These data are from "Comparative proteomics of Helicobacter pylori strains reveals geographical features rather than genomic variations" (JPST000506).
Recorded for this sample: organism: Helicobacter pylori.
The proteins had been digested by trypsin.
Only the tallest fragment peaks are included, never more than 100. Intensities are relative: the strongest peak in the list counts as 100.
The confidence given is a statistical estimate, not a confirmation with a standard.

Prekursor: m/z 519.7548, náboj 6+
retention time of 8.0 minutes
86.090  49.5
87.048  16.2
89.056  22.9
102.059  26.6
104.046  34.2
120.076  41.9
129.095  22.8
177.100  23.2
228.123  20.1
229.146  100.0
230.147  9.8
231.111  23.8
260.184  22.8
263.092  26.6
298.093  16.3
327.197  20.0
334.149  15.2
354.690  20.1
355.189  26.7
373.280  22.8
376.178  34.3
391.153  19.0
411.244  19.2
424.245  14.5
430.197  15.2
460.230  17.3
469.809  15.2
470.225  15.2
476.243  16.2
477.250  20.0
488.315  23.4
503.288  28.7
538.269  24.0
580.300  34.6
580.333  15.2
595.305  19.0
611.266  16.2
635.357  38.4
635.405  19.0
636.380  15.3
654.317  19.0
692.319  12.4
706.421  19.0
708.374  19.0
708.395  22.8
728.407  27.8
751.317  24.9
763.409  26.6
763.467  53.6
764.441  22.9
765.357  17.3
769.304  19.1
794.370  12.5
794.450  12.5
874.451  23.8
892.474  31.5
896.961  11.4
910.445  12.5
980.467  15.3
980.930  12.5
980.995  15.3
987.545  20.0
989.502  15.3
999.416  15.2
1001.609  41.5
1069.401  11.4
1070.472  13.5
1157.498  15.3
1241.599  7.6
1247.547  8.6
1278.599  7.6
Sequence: KGVSAHQITTGEAC(+57.02)HLEASMIEGAFDLLK (fairly high)
Modifications: carbamidomethylation on C14; Formula: C134H217N37O44S2; Monoisotopic mass: 3112.5322 Da; Mass error: -15.1 ppm; Matched intensity: 15%; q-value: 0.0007; From protein: Hydrogenase/urease maturation factor HypB (hypB, O25560); Location: 93-121; Species: Helicobacter pylori; Precursor neutral mass: 3112.485 Da; Residues whose order the peaks leave open: K1-Q7, I8-E17, A18-M20, E22-G23, A24-F25, L27-K29
Marked peaks:
354.690 b7^2+
373.280 y3
488.315 y4
503.288 y9^2+
706.421 y6
708.374 b7
874.451 y8-18
892.474 y8
910.445 b17^2+
980.467 b19-18^2+
987.545 y9-18